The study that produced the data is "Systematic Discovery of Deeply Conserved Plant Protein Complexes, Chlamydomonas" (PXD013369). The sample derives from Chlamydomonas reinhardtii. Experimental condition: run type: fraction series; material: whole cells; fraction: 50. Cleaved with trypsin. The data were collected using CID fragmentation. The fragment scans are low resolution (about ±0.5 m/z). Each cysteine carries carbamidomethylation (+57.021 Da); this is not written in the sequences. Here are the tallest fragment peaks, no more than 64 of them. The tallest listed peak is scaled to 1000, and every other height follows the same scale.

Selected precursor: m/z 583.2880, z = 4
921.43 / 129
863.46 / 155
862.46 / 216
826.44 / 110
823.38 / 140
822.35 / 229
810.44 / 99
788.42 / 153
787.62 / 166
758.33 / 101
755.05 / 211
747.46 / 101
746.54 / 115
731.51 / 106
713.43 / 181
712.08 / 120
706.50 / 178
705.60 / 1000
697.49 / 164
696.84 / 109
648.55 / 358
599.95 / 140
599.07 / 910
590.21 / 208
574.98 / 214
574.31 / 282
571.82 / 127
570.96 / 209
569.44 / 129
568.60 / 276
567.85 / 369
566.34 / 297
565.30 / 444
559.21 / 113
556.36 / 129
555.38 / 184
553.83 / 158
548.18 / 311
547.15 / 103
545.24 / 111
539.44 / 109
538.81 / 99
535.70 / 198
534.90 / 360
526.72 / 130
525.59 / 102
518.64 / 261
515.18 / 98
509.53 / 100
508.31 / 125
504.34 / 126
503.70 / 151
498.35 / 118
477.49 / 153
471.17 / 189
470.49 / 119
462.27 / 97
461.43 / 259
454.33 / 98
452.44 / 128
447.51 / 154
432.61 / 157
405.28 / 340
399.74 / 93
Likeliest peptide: YHSWTFVNVQDTGSVSHLPR
Est. probability: 0.90
Alternative assignments: none
PTMs: none; Elemental formula: C105H152N30O31; Monoisotopic mass: 2329.1240 Da; Error: -0.5 ppm; Intensity explained: 34%; Backbone bonds with an ion: 5 of 19; Organism: Chlamydomonas reinhardtii; Observed mass: 2329.123 Da
Annotated peaks: b7++ at 461.43, y10++ at 534.90, b9++ at 567.85, b4 at 574.31, y11++ at 599.07, y12++ or y17+++ at 648.55, y13++ at 705.60, y14++ at 755.05, b6 at 822.35, b6 M+1 at 823.38, b7 at 921.43